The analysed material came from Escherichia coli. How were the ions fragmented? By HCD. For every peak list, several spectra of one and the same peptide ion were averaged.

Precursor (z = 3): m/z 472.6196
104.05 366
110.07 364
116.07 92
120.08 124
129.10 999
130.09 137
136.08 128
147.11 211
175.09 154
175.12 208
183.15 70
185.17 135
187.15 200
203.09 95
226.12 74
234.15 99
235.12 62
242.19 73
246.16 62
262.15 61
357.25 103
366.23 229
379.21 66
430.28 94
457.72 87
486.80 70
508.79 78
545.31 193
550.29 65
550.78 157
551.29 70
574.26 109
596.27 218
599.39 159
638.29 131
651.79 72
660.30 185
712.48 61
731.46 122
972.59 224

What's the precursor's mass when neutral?
1414.837 Da. Working: subtract the proton mass 1.00728 from the m/z, then multiply by 3.

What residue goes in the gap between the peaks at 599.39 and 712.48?
Delta = 113.09; match: leucine or isoleucine (L/I) (residue mass 113.08).

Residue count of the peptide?
Peptide length = 13 residues.

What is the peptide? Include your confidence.
MALKPYLGGKPLK (0.99)

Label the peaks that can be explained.
104.05 imm(M), 129.10 y1-H2O, 130.09 y1-NH3, 136.08 imm(Y), 147.11 y1, 175.09 a2, 203.09 b2, 242.19 y2-H2O, 357.25 y3, 486.80 y9++, 599.39 y6, 712.48 y7, 972.59 y9

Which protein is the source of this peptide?
DNA repair protein RecO (recO, P0A7H3), residues 211 to 223.